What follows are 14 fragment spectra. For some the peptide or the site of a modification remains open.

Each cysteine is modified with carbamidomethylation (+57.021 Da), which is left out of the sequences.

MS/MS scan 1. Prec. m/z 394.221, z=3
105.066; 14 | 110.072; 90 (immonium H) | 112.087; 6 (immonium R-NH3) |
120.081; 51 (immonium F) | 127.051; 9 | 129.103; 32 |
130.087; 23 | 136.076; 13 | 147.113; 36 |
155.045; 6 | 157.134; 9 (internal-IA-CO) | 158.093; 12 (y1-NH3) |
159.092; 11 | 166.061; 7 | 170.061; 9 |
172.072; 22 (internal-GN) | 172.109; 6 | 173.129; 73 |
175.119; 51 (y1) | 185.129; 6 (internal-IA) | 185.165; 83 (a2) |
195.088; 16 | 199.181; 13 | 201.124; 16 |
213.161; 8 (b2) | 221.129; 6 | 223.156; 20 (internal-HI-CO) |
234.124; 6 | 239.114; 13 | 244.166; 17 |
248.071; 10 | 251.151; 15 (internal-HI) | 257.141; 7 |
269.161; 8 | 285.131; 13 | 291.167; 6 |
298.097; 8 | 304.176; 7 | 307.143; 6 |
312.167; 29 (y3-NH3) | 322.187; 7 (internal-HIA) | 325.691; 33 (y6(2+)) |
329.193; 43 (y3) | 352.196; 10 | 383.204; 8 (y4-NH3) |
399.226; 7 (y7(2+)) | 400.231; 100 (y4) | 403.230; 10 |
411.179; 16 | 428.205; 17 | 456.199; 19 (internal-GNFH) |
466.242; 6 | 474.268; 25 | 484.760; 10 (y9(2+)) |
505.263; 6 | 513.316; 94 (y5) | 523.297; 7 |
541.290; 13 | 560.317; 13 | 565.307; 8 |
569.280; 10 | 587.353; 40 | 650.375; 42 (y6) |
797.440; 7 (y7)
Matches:
1) VIGNFHIAPGR - 0.90
Mods: none
Calculated mass: 1179.6513 Da
Taxon: Neurospora crassa

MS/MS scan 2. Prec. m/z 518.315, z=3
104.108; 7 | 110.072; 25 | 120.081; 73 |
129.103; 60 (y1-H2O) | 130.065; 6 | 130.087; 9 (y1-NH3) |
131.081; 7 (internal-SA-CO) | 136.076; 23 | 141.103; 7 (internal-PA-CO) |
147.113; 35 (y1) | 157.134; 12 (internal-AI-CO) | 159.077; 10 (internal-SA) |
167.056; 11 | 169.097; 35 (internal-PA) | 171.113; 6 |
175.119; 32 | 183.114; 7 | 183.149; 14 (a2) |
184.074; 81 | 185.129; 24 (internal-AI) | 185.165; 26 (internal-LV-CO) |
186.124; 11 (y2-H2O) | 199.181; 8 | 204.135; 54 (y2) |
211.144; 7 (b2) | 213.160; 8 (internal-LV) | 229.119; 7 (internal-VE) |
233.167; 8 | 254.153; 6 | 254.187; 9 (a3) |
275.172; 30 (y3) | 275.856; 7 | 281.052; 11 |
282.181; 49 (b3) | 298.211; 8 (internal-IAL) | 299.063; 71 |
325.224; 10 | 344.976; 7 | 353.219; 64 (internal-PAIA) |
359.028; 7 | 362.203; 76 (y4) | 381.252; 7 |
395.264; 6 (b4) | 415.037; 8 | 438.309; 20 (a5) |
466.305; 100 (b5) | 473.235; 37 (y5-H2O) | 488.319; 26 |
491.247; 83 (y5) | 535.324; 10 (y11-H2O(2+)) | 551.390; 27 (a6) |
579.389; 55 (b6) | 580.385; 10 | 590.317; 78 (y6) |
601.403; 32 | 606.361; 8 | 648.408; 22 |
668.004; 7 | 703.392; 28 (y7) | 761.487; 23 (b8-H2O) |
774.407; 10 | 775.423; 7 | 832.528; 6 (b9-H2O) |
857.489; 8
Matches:
1) IPAIALLSALVESAGK - 0.99
Mods: none
Calculated mass: 1551.9236 Da
Taxon: Neurospora crassa

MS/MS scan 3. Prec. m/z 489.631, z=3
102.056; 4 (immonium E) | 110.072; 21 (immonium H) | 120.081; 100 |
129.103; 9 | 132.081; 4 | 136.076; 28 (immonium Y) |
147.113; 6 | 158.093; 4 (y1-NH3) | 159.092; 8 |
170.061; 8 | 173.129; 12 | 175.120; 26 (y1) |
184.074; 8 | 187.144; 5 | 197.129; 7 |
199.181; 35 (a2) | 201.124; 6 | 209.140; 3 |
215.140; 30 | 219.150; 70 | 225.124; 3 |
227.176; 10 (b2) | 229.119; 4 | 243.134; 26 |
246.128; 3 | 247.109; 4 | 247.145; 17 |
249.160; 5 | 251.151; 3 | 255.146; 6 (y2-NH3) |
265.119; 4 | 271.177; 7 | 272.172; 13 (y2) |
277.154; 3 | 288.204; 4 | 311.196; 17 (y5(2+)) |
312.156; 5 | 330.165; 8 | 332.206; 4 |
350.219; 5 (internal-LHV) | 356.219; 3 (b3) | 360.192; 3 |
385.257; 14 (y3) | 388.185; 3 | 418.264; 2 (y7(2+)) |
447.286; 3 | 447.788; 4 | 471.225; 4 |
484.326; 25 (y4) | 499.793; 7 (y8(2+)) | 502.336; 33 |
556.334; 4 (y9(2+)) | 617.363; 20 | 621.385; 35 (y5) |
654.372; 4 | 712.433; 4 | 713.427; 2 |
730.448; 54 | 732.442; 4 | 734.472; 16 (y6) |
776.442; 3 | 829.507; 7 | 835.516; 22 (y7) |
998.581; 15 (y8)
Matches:
1) ILELYTLHVLPR - 0.99
Mods: none
Calculated mass: 1465.8657 Da
Taxon: Neurospora crassa

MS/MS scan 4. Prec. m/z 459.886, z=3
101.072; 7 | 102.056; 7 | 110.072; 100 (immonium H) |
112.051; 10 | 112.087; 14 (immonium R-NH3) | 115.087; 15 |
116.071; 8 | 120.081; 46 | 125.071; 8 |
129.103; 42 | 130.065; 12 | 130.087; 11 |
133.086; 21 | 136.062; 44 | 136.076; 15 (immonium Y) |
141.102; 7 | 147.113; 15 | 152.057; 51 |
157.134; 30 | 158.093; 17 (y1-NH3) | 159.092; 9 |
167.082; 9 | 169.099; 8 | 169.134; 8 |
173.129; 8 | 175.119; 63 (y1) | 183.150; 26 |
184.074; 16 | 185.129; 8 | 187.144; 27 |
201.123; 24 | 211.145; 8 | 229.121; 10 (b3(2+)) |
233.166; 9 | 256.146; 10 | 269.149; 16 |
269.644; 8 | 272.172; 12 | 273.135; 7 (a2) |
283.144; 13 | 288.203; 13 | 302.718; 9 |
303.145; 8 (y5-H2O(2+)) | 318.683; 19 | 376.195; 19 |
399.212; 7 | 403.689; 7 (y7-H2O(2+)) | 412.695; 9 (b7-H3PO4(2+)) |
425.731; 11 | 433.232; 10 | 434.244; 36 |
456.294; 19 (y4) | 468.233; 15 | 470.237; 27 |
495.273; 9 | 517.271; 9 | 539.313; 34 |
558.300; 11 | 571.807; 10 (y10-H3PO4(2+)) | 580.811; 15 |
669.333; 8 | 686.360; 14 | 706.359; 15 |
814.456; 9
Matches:
1) HYRPNSS[+79.9663]PIAR - 0.65
2) HYRPNS[+79.9663]SPIAR - 0.20
Taxon: Neurospora crassa

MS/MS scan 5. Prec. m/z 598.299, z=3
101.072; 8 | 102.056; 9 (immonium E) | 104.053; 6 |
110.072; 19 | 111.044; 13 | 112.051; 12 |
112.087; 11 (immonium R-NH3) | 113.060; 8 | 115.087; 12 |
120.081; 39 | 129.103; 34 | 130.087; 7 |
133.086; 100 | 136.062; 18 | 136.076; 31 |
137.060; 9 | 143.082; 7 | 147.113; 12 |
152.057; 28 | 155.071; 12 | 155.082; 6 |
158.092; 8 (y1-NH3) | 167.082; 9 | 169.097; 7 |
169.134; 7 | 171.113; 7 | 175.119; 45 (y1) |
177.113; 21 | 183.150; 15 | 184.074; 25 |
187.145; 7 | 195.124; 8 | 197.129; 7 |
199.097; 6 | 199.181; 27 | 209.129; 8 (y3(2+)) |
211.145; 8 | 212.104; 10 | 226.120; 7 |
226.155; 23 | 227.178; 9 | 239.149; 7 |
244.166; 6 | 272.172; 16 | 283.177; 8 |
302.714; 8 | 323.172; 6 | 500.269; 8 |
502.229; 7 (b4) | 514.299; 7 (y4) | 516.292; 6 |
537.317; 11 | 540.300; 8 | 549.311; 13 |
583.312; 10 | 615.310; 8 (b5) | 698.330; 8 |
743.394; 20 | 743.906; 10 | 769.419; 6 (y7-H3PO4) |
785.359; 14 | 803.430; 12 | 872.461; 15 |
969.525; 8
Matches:
1) SEERIPLTSVS[+79.9663]PIER - 0.75
2) SEERIPLTS[+79.9663]VSPIER - 0.10
3) something else - 0.15
Taxon: Neurospora crassa

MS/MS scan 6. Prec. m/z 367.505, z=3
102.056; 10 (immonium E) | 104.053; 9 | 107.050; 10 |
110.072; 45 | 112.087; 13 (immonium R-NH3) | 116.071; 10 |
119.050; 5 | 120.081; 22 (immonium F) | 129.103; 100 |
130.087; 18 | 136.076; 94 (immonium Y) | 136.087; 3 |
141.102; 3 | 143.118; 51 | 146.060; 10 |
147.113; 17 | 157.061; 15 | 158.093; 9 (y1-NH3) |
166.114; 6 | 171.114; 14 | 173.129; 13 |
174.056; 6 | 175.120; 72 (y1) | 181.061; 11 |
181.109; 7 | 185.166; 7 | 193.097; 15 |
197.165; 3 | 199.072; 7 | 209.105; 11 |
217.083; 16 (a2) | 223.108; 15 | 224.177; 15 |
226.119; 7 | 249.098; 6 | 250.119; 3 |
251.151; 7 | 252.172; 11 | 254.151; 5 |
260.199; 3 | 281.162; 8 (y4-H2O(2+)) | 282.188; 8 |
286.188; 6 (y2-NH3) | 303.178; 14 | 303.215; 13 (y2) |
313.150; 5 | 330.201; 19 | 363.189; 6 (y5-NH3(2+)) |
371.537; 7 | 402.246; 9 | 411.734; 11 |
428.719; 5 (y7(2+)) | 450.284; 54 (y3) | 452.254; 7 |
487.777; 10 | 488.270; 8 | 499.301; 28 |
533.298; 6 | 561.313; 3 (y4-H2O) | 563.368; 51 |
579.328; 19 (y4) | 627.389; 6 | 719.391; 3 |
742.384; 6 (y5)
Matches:
1) DEGGYEFKR - 0.99
Mods: none
Calculated mass: 1099.4934 Da
Taxon: Neurospora crassa

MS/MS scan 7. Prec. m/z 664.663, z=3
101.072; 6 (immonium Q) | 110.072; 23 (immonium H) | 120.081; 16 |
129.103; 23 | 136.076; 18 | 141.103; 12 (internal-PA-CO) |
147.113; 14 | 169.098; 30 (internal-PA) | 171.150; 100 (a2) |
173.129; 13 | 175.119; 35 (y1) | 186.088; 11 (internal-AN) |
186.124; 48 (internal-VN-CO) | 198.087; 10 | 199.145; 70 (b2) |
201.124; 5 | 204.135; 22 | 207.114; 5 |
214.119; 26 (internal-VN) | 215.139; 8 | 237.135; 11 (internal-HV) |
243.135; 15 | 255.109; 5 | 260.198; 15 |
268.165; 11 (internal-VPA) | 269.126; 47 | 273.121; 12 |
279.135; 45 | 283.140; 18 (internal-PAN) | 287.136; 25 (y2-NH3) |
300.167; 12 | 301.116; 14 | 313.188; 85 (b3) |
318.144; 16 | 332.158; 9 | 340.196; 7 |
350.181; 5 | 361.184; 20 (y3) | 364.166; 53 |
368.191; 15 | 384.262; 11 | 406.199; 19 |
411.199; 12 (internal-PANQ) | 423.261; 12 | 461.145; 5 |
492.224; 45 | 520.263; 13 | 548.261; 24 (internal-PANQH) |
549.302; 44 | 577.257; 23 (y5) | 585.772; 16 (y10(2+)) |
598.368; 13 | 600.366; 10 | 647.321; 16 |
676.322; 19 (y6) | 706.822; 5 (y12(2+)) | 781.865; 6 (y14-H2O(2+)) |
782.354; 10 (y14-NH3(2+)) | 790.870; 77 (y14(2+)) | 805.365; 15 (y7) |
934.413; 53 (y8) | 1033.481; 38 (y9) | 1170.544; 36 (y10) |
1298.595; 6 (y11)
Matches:
1) VVNVPANQHVEEVSEGER - 0.99
Mods: none
Calculated mass: 1990.9708 Da
Taxon: Neurospora crassa

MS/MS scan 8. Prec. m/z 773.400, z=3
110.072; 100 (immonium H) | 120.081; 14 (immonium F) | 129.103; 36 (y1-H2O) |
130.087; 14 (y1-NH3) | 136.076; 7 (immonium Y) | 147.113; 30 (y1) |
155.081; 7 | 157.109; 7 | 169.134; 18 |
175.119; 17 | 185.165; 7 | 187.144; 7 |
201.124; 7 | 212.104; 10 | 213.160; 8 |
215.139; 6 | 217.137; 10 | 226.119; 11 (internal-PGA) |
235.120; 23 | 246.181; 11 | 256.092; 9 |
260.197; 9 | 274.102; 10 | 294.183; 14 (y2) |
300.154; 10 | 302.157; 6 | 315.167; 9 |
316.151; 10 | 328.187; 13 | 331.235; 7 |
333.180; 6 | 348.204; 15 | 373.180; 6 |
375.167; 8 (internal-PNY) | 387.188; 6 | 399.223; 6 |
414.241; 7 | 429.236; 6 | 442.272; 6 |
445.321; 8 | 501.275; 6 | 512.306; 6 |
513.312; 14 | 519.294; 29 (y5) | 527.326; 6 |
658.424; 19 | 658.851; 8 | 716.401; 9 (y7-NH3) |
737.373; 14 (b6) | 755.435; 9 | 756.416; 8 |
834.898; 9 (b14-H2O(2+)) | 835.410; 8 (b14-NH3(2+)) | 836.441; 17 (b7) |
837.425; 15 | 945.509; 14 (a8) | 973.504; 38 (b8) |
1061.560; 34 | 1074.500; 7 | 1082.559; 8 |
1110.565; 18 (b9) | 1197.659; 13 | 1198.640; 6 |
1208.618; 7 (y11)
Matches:
1) RPWAPEVHHPNYTTLPGAFK - 0.90
Mods: none
Calculated mass: 2317.1756 Da
Taxon: Neurospora crassa

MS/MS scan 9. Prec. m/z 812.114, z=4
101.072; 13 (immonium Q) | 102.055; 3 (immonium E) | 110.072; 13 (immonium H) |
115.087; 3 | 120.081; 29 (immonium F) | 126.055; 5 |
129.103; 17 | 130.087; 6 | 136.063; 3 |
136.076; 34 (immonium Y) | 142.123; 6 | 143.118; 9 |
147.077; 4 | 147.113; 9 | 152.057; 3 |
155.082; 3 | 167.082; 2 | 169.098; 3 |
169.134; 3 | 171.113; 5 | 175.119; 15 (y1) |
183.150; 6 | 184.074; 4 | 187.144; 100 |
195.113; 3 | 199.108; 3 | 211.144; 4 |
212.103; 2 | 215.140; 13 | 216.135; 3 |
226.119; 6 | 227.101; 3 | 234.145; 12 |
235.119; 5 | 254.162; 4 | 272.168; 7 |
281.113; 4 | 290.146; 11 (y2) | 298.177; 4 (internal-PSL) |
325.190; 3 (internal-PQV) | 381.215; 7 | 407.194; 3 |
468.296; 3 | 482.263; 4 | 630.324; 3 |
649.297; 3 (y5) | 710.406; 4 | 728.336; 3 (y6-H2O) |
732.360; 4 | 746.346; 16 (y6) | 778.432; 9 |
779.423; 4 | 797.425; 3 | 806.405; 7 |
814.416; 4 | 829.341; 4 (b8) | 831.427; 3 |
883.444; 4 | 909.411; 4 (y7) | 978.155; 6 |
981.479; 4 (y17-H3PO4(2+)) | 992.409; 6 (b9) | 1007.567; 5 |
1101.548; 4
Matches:
1) GYPHSASEYPPPPQVQS[+79.9663]PSLHYPPFDDR - 0.75
2) GYPHSASEYPPPPQVQSPS[+79.9663]LHYPPFDDR - 0.15
Taxon: Neurospora crassa

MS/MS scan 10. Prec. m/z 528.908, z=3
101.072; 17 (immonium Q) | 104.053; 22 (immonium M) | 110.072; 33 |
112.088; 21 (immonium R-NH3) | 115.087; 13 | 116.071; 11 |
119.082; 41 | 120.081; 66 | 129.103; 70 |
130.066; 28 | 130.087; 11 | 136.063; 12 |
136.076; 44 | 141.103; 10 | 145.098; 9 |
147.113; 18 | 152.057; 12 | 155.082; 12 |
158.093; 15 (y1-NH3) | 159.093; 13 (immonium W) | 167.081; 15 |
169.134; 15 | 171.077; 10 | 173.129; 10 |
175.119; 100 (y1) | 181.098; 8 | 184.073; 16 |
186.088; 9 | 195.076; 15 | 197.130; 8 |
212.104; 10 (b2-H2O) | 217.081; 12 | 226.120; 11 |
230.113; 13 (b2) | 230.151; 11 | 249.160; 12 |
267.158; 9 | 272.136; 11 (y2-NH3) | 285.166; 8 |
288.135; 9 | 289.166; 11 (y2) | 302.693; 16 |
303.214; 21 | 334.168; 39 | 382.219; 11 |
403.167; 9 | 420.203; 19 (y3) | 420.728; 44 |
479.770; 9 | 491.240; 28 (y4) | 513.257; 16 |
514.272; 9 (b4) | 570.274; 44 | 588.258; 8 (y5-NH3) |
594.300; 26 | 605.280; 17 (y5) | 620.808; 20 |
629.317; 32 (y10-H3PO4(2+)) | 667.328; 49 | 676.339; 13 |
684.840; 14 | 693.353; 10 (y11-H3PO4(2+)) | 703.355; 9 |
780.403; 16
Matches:
1) TQQRLS[+79.9663]WNAMNR - 0.99
Mods: phosphorylation on S6
Calculated mass: 1583.7028 Da
Taxon: Neurospora crassa

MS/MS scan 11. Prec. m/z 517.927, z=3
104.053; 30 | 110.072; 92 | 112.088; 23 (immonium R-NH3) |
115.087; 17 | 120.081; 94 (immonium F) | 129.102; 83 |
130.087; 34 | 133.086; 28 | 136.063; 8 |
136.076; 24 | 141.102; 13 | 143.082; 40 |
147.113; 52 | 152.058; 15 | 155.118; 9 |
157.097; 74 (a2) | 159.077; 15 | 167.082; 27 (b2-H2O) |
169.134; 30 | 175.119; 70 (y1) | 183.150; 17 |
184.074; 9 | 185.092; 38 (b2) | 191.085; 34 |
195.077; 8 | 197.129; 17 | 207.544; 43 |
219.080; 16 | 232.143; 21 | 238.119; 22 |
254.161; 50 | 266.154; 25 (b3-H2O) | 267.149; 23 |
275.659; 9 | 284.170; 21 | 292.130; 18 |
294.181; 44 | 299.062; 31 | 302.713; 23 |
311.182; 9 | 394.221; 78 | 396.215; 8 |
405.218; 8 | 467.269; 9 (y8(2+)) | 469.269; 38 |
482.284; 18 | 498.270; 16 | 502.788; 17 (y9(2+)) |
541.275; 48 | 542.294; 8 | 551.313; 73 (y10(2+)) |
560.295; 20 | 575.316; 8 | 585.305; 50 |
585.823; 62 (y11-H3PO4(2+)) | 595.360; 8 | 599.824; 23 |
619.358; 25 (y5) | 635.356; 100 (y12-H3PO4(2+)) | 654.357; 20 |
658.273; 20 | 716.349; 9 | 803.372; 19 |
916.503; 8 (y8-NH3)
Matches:
1) SPVS[+79.9663]PASARPLSFR - 0.99
Mods: phosphorylation on S4
Calculated mass: 1550.7606 Da
Taxon: Neurospora crassa

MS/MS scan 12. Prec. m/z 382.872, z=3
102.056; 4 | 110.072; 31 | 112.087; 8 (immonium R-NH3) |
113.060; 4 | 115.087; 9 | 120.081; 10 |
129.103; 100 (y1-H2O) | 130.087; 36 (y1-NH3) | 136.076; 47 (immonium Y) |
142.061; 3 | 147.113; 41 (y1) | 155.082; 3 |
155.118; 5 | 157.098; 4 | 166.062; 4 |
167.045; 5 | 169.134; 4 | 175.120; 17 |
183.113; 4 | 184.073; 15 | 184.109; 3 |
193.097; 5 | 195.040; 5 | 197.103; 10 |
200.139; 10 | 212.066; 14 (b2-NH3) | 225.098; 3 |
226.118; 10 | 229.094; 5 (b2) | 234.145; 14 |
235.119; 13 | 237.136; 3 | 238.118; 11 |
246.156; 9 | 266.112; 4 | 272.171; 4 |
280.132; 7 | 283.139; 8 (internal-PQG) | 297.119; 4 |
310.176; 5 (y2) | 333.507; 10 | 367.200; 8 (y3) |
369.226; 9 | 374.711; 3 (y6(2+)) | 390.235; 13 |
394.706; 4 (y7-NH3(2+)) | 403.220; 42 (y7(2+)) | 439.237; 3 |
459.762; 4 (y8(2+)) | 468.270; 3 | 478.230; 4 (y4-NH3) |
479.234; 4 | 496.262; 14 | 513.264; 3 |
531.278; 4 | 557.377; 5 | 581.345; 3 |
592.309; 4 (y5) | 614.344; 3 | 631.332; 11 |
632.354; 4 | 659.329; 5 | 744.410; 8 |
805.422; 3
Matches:
1) NNLGRPQGYK - 0.99
Mods: none
Calculated mass: 1145.5942 Da
Taxon: Neurospora crassa

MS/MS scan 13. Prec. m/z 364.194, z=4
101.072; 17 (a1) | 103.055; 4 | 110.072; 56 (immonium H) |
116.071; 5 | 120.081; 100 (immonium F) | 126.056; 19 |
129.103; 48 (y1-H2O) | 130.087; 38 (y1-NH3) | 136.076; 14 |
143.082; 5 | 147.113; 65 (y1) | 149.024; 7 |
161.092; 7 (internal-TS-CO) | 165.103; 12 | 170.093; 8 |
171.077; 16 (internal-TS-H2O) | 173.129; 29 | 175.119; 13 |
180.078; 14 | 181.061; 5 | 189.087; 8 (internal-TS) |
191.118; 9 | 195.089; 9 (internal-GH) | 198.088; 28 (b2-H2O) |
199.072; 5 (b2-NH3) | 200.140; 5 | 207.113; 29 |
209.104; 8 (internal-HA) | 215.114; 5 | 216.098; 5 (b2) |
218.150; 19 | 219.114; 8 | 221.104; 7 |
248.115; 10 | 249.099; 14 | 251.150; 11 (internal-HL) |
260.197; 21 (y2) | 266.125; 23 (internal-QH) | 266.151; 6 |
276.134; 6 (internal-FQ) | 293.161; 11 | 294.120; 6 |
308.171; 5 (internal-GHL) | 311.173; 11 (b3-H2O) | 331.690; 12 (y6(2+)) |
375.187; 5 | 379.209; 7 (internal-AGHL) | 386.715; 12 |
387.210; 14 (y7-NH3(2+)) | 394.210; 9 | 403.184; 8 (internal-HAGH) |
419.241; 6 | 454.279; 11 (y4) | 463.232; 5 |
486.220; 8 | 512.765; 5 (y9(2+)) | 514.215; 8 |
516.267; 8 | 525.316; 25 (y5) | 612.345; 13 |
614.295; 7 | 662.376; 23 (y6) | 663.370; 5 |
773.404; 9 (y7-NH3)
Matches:
1) QSLTSFQHAGHLK - 0.99
Mods: none
Calculated mass: 1452.7474 Da
Taxon: Neurospora crassa

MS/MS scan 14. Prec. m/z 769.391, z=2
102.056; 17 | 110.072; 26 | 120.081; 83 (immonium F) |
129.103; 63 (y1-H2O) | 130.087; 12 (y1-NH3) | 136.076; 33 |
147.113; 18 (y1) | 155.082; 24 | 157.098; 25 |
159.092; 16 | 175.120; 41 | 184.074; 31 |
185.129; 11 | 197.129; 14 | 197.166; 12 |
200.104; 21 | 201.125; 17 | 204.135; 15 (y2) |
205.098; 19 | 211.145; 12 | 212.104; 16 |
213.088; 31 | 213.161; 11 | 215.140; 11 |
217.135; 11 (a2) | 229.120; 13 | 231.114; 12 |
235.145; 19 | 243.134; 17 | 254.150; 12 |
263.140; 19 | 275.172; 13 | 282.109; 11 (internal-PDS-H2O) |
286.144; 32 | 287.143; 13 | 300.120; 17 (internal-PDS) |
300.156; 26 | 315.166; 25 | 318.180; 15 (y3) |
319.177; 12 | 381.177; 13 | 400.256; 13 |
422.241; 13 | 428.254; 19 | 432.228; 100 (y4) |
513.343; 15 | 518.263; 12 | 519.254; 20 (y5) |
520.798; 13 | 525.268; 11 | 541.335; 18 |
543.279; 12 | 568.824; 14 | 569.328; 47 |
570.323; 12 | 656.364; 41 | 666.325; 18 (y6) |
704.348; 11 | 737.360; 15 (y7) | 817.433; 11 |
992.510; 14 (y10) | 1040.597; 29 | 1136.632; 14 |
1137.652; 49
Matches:
1) FPDSVAALAFSNNGK - 0.90
Mods: none
Calculated mass: 1536.7573 Da
Taxon: Neurospora crassa

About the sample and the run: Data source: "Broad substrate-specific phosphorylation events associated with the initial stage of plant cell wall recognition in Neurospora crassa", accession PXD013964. The sample comes from Neurospora crassa. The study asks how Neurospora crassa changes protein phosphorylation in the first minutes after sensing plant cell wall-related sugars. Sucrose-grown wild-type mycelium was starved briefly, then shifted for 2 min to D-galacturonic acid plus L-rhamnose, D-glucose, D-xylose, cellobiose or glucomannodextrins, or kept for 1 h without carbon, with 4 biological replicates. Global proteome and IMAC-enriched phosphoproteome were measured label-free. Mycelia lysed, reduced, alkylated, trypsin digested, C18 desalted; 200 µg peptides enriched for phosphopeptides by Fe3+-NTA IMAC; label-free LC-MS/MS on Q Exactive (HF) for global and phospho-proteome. The digesting enzyme was trypsin.